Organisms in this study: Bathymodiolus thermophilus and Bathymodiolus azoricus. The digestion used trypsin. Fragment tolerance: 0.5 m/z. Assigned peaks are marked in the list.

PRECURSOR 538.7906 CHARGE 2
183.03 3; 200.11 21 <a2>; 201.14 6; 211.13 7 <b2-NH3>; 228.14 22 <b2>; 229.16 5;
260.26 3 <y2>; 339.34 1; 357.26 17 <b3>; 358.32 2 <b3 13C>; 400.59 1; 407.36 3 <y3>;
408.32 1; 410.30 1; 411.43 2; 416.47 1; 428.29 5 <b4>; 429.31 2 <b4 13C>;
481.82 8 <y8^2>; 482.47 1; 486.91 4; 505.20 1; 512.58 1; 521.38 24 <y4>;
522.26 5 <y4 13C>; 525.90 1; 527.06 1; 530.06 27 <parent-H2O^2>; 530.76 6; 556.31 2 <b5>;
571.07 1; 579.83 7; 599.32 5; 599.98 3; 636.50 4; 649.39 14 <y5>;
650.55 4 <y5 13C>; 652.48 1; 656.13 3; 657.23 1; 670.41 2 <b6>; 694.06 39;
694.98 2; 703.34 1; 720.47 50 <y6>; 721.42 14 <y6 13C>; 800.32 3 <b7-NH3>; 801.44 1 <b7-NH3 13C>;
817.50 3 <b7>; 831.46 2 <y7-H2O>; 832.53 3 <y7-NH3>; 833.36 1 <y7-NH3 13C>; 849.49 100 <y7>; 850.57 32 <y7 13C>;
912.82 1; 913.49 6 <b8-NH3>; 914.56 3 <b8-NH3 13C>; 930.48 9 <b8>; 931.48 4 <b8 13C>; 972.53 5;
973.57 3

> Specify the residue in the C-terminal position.
Lysine, K.

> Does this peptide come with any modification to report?
No, none.

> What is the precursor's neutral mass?
Neutral mass = 2 × (m/z − 1.00728) = 1075.567 Da.

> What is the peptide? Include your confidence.
NLEAQNFIK
Assignment confidence: 0.99

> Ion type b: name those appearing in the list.
b2, b3, b4, b5, b6, b7 and b8.

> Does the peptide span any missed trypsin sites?
None were missed.